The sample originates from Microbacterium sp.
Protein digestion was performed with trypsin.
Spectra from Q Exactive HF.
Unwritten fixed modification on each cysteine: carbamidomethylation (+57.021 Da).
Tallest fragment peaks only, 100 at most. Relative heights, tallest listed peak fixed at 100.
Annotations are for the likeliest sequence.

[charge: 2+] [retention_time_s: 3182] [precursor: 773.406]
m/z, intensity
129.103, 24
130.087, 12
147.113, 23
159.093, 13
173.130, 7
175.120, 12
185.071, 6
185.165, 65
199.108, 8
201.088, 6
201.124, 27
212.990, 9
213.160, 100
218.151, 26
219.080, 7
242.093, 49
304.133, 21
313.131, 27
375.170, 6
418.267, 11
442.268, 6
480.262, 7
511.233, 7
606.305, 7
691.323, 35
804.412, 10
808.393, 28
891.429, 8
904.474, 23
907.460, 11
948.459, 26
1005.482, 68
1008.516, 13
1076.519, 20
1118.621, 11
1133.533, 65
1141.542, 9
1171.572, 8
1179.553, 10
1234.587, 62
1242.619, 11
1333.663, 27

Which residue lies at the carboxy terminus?
Arginine (R)

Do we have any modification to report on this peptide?
No, none to report.

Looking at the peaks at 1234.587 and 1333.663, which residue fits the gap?
Spacing 99.076 -> valine (V), residue mass 99.068.

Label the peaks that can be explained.
y1 +R: 175.120
y6: 691.323
y7 +I: 804.412
y8 +S: 891.429
y9 +G: 948.459
y10 +G: 1005.482
y11 +A: 1076.519
y12 +G: 1133.533
y13 +T: 1234.587
y14 +V: 1333.663
b2 +VL: 213.160
a2: 185.165
internal VT-CO: 173.130
internal VT: 201.124

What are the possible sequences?
VLVTGAGGSIGGELCR (99%)

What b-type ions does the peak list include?
b2.

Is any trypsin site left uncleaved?
It has none.